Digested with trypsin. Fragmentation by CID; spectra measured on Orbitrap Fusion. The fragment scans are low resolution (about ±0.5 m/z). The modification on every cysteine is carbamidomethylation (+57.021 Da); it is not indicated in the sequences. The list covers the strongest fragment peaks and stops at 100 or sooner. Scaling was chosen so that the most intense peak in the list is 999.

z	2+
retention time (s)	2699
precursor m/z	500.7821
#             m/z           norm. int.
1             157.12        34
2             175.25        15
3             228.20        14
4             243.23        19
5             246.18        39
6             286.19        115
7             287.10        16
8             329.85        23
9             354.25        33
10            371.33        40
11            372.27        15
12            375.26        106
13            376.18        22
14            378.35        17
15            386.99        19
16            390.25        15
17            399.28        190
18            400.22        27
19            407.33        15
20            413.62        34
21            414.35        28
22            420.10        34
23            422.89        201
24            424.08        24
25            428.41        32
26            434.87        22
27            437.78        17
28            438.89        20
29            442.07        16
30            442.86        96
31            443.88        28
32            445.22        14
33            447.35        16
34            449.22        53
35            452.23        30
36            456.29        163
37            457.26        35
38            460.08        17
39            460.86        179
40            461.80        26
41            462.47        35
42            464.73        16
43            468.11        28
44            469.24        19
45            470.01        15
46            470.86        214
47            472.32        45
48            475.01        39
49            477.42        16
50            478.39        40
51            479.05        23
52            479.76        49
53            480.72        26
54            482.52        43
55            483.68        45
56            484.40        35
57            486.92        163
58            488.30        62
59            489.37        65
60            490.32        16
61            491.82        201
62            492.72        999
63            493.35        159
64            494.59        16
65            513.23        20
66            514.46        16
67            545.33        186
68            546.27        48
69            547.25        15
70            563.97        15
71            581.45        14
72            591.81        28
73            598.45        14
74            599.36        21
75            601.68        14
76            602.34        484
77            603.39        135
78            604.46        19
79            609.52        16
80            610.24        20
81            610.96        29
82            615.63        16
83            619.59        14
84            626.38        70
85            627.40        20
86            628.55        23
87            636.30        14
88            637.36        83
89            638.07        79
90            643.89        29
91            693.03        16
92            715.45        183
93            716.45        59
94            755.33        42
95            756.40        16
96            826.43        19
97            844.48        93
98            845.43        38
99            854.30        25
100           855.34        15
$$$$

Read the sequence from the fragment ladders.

The precursor's neutral mass is 999.550 Da, given m/z 500.7821 and charge 2+.

y series, read from the C-terminus, starting from water plus a proton (19.018):
y2 246.18: +227.16 = a gap that could be A + R, or K/Q + V, or L/I + N
y3 375.26: +129.08 = E
y4 488.30: +113.04 = L/I
y5 545.33: +57.03 = G
y6 602.34: +57.01 = G
y7 715.45: +113.11 = L/I
y8 844.48: +129.03 = E
Last y ion to MH+: 156.08 = a gap that could be R, or G + V

The b-ion series, read from the N-terminus, with a start of 1.007 (one proton):
b ion 286.19: +285.18 = a gap that could be E + R, or V + W
b ion 399.28: +113.09 = L/I
b ion 456.29: +57.01 = G
b ion 513.23: +56.94 = G
b ion 626.38: +113.15 = L/I
b ion 755.33: +128.95 = E
From the last b ion up to MH+ less water: 227.22 = a gap that could be A + R, or K/Q + V, or L/I + N

Combined: [gap 156.08]ELGGLE[gap 227.16]. These steps give only the mass of each gap. L = Leu or Ile.

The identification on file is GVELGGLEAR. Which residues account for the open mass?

GV accounts for the 156.08 gap (calc. 156.090).
AR accounts for the 227.16 gap (calc. 227.138).
Peptide mass: 999.535 Da (calculated).

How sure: 0.99
Fragment matches: 246.18 is y2; 375.26 is y3; 488.30 is y4; 545.33 is y5; 602.34 is y6; 715.45 is y7; 844.48 is y8; 422.89 is y8(2+); 286.19 is b3; 399.28 is b4; 456.29 is b5; 513.23 is b6; 626.38 is b7; 755.33 is b8; 371.33 is a4; 491.82 is parent-H2O(2+); 492.72 is parent-NH3(2+); 376.18 is y3 13C; 400.22 is b4 13C; 457.26 is b5 13C; 546.27 is y5 13C; 603.39 is y6 13C; 627.40 is b7 13C; 716.45 is y7 13C; 756.40 is b8 13C; 845.43 is y8 13C